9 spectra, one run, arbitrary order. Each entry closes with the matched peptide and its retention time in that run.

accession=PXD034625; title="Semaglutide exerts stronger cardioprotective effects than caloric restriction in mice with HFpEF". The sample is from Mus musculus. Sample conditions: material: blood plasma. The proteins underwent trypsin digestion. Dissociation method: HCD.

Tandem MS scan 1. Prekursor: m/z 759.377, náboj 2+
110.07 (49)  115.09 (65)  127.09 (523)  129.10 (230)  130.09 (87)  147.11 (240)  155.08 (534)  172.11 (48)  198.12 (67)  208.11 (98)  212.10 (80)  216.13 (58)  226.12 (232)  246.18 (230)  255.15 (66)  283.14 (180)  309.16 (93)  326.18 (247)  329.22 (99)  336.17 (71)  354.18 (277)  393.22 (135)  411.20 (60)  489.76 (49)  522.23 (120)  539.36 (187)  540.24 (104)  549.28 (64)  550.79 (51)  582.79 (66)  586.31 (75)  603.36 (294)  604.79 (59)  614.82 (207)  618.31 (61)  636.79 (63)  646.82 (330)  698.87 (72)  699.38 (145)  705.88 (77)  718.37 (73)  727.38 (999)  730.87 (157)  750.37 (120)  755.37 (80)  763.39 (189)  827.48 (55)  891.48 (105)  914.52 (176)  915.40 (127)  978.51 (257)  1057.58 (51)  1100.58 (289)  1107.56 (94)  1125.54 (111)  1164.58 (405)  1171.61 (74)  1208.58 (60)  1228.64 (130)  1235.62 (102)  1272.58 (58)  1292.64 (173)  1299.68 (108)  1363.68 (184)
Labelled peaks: 727.38 (a9), 155.08 (b2), 127.09 (a2), 1164.58 (y10), 646.82 (y12 2+), 603.36 (y5), 1100.58 (y10-CH4SO), 354.18 (b5), 978.51 (y8), 326.18 (a5), 147.11 (y1), 226.12 (b3), 129.10 (y1-H2O), 246.18 (y2), 614.82 (y12-CH4SO 2+), 763.39 (y6), 539.36 (y5-CH4SO), 1363.68 (y13), 283.14 (b4), 914.52 (y8-CH4SO), 1292.64 (y12), 730.87 (y14 2+), 699.38 (y6-CH4SO), 393.22 (y3), 1228.64 (y12-CH4SO), 915.40 (b10), 522.23 (b7-H2O), 750.37 (precursor-H2O 2+), 1125.54 (b12), 1299.68 (y13-CH4SO), 891.48 (y7), 540.24 (b7), 1235.62 (y11), 329.22 (y3-CH4SO), 208.11 (b3-H2O), 1107.56 (y9), 130.09 (y1-NH3), 755.37 (b9), 586.31 (y11-CH4SO 2+), 1171.61 (y11-CH4SO), 698.87 (y14-CH4SO 2+), 336.17 (b5-H2O), 198.12 (a3), 255.15 (a4), 582.79 (y10 2+), 636.79 (b13 2+), 618.31 (y11 2+), 1208.58 (b13-CH4SO), 411.20 (b6), 1272.58 (b13), 216.13 (int(SK)), 827.48 (y7-CH4SO), 550.79 (y10-CH4SO 2+), 489.76 (y8 2+)
Peptide: GPAGAGESKC[+57.0215]PLM[+15.9949]VK - near certain
Eluted at 14.5 min

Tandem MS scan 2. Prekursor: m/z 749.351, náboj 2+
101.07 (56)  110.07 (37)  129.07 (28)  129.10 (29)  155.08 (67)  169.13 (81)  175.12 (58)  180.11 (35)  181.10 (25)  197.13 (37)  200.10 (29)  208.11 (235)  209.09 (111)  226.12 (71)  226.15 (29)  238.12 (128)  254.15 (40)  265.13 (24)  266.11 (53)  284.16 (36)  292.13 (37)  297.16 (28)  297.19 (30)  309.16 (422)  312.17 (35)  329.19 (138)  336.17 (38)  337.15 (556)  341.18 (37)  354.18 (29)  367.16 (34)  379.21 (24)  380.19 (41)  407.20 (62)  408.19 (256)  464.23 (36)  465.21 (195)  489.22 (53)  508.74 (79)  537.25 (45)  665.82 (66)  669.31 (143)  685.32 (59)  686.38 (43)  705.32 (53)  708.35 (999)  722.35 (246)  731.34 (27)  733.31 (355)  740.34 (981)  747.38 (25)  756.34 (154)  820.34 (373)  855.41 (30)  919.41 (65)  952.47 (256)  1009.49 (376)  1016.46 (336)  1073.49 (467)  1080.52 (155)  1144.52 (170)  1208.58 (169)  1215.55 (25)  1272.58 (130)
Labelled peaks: 740.34 (precursor-H2O 2+), 337.15 (b4-NH3), 1073.49 (y10), 1009.49 (y10-CH4SO), 820.34 (y7), 733.31 (y6), 1016.46 (y9), 408.19 (b5-NH3), 952.47 (y9-CH4SO), 208.11 (b2-H2O), 465.21 (b6-NH3), 1144.52 (y11), 1208.58 (y13-CH4SO), 1080.52 (y11-CH4SO), 756.34 (y7-CH4SO), 669.31 (y6-CH4SO), 329.19 (y3), 1272.58 (y13), 209.09 (b2-NH3), 169.13 (int(PV-CO)), 508.74 (y9 2+), 226.12 (b2), 155.08 (int(PG)), 919.41 (y8), 407.20 (b5-H2O), 685.32 (y14 2+), 175.12 (y1), 101.07 (a1), 266.11 (b3-NH3), 489.22 (y4), 537.25 (y10 2+), 254.15 (int(GPV)), 336.17 (b4-H2O), 197.13 (int(PV)), 341.18 (int(GPVS)), 284.16 (int(PVS)), 464.23 (b6-H2O), 312.17 (y3-NH3), 855.41 (y8-CH4SO), 200.10 (int(GAA)), 354.18 (b4), 129.07 (int(GA)), 297.16 (int(PGAA)), 747.38 (b9-H2O), 1215.55 (y12), 265.13 (b3-H2O)
Peptide: QPGAAGPVSPM[+15.9949]C[+57.0215]PGR - very likely / QPGAAGPVSP[+15.9949]MC[+57.0215]PGR - long shot
Localization is not certain.
Eluted at 14.9 min

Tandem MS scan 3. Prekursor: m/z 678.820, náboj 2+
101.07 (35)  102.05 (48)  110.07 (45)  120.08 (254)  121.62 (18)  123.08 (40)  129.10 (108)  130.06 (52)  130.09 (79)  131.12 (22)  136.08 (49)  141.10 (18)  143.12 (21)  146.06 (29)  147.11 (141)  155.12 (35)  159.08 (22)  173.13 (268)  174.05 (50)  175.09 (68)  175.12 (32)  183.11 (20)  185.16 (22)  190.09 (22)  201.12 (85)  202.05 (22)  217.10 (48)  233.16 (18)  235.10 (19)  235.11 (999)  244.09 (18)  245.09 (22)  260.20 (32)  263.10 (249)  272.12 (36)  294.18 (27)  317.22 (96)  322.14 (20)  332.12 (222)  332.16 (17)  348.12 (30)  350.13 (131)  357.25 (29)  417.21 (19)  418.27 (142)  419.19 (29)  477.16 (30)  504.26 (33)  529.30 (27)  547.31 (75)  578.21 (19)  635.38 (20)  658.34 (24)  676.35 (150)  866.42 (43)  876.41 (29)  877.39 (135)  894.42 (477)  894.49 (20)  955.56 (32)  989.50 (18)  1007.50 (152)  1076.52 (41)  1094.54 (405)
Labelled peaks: 235.11 (a2), 894.42 (y7), 1094.54 (y9), 173.13 (int(SI-CO)), 120.08 (imm F), 263.10 (b2), 332.12 (b3-H2O), 1007.50 (y8), 676.35 (y6), 418.27 (y4), 147.11 (y1), 877.39 (y7-NH3), 350.13 (b3), 129.10 (y1-H2O), 317.22 (y3), 201.12 (int(SI)), 130.09 (y1-NH3), 547.31 (y5), 102.05 (imm E), 1076.52 (y9-H2O), 504.26 (y8 2+), 260.20 (y2), 477.16 (int(W[+31.9898]EE)), 348.12 (int(W[+31.9898]E)), 876.41 (y7-H2O), 419.19 (int(SIW[+31.9898])), 529.30 (y5-H2O), 658.34 (y6-H2O), 159.08 (int(TG)), 245.09 (b2-H2O), 183.11 (int(SI-H2O)), 322.14 (a3), 578.21 (int(W[+31.9898]EET)), 989.50 (y8-H2O), 332.16 (int(IW[+31.9898]))
Peptide: DFSIW[+31.9898]EETGLK - very likely
Eluted at 49.2 min

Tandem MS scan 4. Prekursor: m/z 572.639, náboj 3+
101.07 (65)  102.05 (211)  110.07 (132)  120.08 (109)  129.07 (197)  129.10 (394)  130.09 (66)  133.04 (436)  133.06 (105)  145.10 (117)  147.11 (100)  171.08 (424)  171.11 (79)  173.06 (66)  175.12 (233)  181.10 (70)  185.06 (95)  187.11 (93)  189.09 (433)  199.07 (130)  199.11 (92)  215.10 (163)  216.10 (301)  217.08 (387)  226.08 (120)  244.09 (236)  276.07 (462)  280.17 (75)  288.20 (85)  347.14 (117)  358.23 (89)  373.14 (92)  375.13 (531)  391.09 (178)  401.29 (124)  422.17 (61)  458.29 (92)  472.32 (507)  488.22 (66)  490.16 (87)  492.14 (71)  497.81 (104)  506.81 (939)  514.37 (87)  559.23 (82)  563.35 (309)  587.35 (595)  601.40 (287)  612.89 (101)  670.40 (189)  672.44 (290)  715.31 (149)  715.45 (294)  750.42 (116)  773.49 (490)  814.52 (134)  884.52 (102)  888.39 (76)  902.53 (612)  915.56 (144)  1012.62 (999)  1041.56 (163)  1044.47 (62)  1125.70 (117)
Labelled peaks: 1012.62 (y9), 506.81 (y9 2+), 587.35 (y5), 375.13 (int(C[+57.0215]DV)), 472.32 (y4), 276.07 (int(DC[+57.0215])), 133.04 (imm C(cam)), 189.09 (a2), 217.08 (b2), 563.35 (y10 2+), 715.45 (y6), 175.12 (y1), 670.40 (y12 2+), 391.09 (int(DC[+57.0215]D)), 215.10 (int(DV)), 915.56 (y8), 814.52 (y7), 199.07 (b2-H2O), 401.29 (y3), 1125.70 (y10), 750.42 (y13 2+), 497.81 (y9-H2O 2+), 612.89 (y11 2+), 187.11 (int(DV-CO)), 199.11 (int(PT)), 458.29 (y8 2+), 358.23 (y6 2+), 490.16 (int(DC[+57.0215]DV)), 288.20 (y2), 171.11 (int(PT-CO)), 492.14 (b4), 181.10 (int(PT-H2O)), 488.22 (int(C[+57.0215]DVL))
Peptide: TDC[+57.0215]DVLPTVKN[+0.9840]AIIR - near certain
Eluted at 38.3 min

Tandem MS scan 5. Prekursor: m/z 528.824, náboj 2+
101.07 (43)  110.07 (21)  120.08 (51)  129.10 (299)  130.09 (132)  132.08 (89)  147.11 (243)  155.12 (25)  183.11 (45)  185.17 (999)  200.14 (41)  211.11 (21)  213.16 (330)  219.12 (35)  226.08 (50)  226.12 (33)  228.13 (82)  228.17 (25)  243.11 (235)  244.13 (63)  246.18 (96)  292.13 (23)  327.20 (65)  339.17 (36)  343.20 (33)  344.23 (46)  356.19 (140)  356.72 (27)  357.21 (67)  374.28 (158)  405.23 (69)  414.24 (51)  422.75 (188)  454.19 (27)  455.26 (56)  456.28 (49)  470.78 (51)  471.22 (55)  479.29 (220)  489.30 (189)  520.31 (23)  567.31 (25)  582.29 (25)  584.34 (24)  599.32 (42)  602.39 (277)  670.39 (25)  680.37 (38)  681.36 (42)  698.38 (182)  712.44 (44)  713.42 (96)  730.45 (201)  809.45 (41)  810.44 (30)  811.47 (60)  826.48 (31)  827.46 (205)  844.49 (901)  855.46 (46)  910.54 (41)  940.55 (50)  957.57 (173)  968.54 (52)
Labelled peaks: 185.17 (a2), 844.49 (y7), 213.16 (b2), 129.10 (y1-H2O), 602.39 (y5), 147.11 (y1), 243.11 (int(NQ)), 479.29 (y8 2+), 827.46 (y7-NH3), 730.45 (y6), 489.30 (y4), 422.75 (y7 2+), 957.57 (y8), 374.28 (y3), 356.19 (int(LNQ)), 130.09 (y1-NH3), 246.18 (y2), 713.42 (y6-NH3), 228.13 (int(LN)), 357.21 (y6-NH3 2+), 327.20 (b3), 244.13 (int(DK)), 811.47 (b7), 455.26 (b4), 471.22 (int(NQID)), 414.24 (y7-NH3 2+), 470.78 (y8-NH3 2+), 940.55 (y8-NH3), 456.28 (int(IDKV)), 712.44 (y6-H2O), 101.07 (imm Q), 200.14 (int(LN-CO)), 910.54 (b8), 343.20 (int(DKV)), 826.48 (y7-H2O), 356.72 (y6-H2O 2+), 228.17 (y2-H2O), 520.31 (precursor-NH3 2+)
Peptide: VLNQIDKVK - near certain
Eluted at 17.6 min

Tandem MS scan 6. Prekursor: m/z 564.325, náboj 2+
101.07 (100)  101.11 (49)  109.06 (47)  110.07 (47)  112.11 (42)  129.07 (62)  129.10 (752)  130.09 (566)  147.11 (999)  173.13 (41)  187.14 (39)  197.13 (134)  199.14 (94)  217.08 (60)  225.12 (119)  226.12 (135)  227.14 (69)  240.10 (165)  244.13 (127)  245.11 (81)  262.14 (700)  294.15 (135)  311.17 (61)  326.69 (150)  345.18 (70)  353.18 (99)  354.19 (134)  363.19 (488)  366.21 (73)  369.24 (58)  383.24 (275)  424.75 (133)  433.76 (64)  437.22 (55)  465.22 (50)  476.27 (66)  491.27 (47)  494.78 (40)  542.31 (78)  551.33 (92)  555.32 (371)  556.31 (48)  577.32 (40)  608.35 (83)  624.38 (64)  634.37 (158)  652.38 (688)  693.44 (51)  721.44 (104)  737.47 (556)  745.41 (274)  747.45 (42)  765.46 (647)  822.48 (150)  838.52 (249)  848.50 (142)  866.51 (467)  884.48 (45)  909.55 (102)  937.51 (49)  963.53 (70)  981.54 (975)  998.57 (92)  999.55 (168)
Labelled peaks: 147.11 (y1), 981.54 (b9), 129.10 (y1-H2O), 262.14 (y2), 652.38 (b6), 765.46 (b7), 130.09 (y1-NH3), 737.47 (a7), 363.19 (y3), 866.51 (b8), 555.32 (precursor-H2O 2+), 383.24 (b3), 745.41 (y7), 838.52 (a8), 634.37 (b6-H2O), 326.69 (b6 2+), 848.50 (b8-H2O), 424.75 (b8-H2O 2+), 244.13 (y2-H2O), 199.14 (a2), 551.33 (b5), 245.11 (y2-NH3), 366.21 (b3-NH3), 345.18 (y3-H2O), 963.53 (b9-H2O), 227.14 (b2), 476.27 (y4), 433.76 (b8 2+), 624.38 (a6), 217.08 (int(TD)), 101.11 (imm K), 491.27 (b9 2+), 884.48 (y8-NH3), 747.45 (b7-H2O), 112.11 (a1), 494.78 (y9 2+), 577.32 (y5)
Peptide: [+26.0157]-LSRPATITDK - very likely
Eluted at 17.0 min

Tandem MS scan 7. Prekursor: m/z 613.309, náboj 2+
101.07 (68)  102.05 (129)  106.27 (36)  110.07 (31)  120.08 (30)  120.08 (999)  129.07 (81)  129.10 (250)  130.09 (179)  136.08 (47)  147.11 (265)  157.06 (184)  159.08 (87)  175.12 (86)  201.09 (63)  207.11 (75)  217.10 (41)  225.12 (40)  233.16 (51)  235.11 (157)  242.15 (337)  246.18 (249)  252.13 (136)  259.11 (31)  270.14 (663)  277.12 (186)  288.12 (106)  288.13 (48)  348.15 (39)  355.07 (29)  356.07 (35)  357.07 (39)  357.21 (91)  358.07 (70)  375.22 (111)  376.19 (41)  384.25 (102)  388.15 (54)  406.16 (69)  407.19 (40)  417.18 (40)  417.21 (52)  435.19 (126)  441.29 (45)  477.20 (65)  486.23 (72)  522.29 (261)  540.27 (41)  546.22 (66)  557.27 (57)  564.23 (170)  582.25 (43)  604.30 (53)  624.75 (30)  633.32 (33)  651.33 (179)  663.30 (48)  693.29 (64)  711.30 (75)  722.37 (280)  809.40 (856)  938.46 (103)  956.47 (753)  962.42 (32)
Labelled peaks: 120.08 (imm F), 809.40 (y7), 956.47 (y8), 270.14 (b2), 242.15 (a2), 722.37 (y6), 147.11 (y1), 522.29 (y4), 129.10 (y1-H2O), 246.18 (y2), 277.12 (int(EF)), 157.06 (b1), 130.09 (y1-NH3), 651.33 (y5), 235.11 (int(FS)), 252.13 (b2-H2O), 102.05 (imm E), 435.19 (int(FSAE)), 375.22 (y3), 288.12 (int(SAE)), 938.46 (y8-H2O), 357.21 (y3-H2O), 159.08 (int(SA)), 129.07 (a1), 207.11 (int(FS-CO)), 486.23 (b4-H2O), 406.16 (int(EFE)), 101.07 (imm Q), 477.20 (int(AEFE)), 201.09 (int(AE)), 557.27 (b5-H2O), 388.15 (int(EFE-H2O)), 604.30 (precursor-H2O 2+), 417.21 (b3), 217.10 (int(FS-H2O)), 376.19 (int(FEV)), 348.15 (int(AEF)), 633.32 (y5-H2O), 962.42 (b8-H2O), 259.11 (int(EF-H2O))
Peptide: [+27.9949]-QIFSAEFEVK - very likely
Eluted at 58.1 min

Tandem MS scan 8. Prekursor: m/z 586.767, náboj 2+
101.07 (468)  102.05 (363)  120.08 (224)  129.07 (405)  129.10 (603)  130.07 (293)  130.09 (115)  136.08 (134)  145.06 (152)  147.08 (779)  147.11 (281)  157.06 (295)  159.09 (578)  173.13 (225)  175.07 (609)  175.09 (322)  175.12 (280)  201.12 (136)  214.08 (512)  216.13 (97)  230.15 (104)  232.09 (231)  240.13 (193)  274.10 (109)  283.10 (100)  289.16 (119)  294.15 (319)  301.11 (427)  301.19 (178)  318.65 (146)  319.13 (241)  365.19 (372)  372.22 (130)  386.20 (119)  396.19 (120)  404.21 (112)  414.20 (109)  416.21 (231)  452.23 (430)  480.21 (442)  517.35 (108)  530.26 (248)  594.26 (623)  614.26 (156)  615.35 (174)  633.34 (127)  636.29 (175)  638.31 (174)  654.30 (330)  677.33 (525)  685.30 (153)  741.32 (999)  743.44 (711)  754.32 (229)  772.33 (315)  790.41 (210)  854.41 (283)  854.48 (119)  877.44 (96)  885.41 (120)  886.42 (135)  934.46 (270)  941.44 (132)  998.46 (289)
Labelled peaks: 741.32 (y6), 147.08 (a2), 594.26 (y5), 175.07 (b2), 129.10 (y1-H2O), 677.33 (y6-CH4SO), 214.08 (b3-H2O), 480.21 (y4), 301.11 (b4-H2O), 365.19 (y3), 294.15 (y2), 157.06 (b2-H2O), 998.46 (y9), 854.41 (y7), 147.11 (y1), 934.46 (y9-CH4SO), 530.26 (y5-CH4SO), 319.13 (b4), 232.09 (b3), 416.21 (y4-CH4SO), 173.13 (int(SL-CO)), 120.08 (imm F), 790.41 (y7-CH4SO), 301.19 (y3-CH4SO), 145.06 (int(SG)), 201.12 (int(SL)), 941.44 (y8), 130.09 (y1-NH3), 414.20 (b5-H2O), 230.15 (y2-CH4SO), 877.44 (y8-CH4SO)
Peptide: SSGSLFNN[+0.9840]AM[+15.9949]K - near certain
Eluted at 21.3 min

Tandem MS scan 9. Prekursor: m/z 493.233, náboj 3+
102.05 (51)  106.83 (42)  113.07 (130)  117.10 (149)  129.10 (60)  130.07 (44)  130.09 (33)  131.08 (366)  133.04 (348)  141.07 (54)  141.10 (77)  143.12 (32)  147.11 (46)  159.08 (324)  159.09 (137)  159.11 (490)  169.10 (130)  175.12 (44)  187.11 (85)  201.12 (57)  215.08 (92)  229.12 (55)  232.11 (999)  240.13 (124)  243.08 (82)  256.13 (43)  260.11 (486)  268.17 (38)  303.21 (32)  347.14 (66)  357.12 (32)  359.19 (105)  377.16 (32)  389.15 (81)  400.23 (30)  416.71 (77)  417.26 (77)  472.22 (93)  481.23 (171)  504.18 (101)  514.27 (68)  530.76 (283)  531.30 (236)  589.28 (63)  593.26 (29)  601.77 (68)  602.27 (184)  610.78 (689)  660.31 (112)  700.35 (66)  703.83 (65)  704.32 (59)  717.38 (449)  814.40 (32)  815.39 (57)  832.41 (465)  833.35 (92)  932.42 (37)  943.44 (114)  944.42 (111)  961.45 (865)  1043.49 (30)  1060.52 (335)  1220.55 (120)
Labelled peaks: 232.11 (int(VC[+57.0215]-CO)), 961.45 (y7), 610.78 (y9 2+), 159.11 (int(SV-CO)), 260.11 (int(VC[+57.0215])), 832.41 (y6), 717.38 (y5), 131.08 (a2), 133.04 (imm C(cam)), 1060.52 (y8), 159.08 (b2), 530.76 (y8 2+), 531.30 (y4), 602.27 (y9-NH3 2+), 481.23 (y7 2+), 159.09 (imm W), 169.10 (int(SV-H2O)), 240.13 (b3-H2O), 1220.55 (y9), 943.44 (y7-H2O), 660.31 (y10 2+), 944.42 (y7-NH3), 359.19 (y5 2+), 504.18 (int(C[+57.0215]VED)), 472.22 (y7-H2O 2+), 187.11 (int(SV)), 389.15 (int(C[+57.0215]VE)), 416.71 (y6 2+), 417.26 (y3), 601.77 (y9-H2O 2+), 514.27 (y4-NH3), 347.14 (int(SVC[+57.0215])), 700.35 (y5-NH3), 703.83 (y11 2+), 129.10 (y1-H2O), 201.12 (int(VE-CO)), 229.12 (int(VE)), 141.07 (b2-H2O), 102.05 (imm E), 147.11 (y1), 130.09 (y1-NH3), 303.21 (y2), 814.40 (y6-H2O), 400.23 (y3-NH3), 1043.49 (y8-NH3)
Peptide: ASVC[+57.0215]VEDWNNRK - near certain
Eluted at 24.4 min